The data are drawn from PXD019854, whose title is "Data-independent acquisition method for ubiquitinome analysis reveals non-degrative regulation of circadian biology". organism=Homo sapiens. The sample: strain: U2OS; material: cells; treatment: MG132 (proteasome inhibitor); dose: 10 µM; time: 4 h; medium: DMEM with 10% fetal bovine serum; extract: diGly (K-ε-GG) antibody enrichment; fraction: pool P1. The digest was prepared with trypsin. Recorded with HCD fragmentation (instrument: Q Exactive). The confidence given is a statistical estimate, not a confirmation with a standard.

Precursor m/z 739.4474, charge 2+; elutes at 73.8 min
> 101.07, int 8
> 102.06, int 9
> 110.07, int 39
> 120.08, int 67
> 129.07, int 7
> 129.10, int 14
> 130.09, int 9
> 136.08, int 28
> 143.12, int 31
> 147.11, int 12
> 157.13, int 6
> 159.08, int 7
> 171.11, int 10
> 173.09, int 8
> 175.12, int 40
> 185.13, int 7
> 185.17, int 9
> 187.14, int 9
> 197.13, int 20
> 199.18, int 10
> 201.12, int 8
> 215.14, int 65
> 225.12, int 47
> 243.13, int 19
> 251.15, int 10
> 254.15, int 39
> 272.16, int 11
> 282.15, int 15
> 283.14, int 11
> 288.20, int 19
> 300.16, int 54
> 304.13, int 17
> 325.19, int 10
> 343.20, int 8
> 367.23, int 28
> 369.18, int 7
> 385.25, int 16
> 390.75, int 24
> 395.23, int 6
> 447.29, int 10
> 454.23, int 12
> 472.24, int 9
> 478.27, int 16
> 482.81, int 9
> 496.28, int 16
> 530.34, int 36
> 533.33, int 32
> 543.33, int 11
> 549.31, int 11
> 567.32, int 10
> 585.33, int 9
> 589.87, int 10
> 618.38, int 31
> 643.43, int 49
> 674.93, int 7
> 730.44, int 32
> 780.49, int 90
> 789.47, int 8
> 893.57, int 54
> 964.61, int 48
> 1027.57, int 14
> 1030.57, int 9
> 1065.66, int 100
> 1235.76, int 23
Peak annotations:
175.12,y1
288.20,y2
530.34,y3
643.43,y4
780.49,y5
893.57,y6
447.29,y6++
964.61,y7
482.81,y7++
1065.66,y8
533.33,y8++
589.87,y9++
1235.76,y10
618.38,y10++
674.93,y11++
243.13,b2
300.16,b3
585.33,b6
225.12,b2-H2O
282.15,b3-H2O
395.23,b4-H2O
496.28,b5-H2O
567.32,b6-H2O
102.06,a1
215.14,a2
272.16,a3
730.44,precursor-H2O++
143.12,LG-CO internal
157.13,AL-CO internal
171.11,LG internal
173.09,TA internal
185.13,AL internal
251.15,LH internal
343.20,GITA internal
385.25,LGIT internal
110.07,H immonium
First choice: ELGITALHIK[+114.0429]LR - very strong
Mods: a diglycine remnant of ubiquitin on K10
Calculated monoisotopic mass: 1476.8776 Da
Precursor error: +1.8 ppm
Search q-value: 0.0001
Source protein: Small ribosomal subunit protein uS11 (RPS14, P62263)
Residues: 87-98
Order taken from the database: none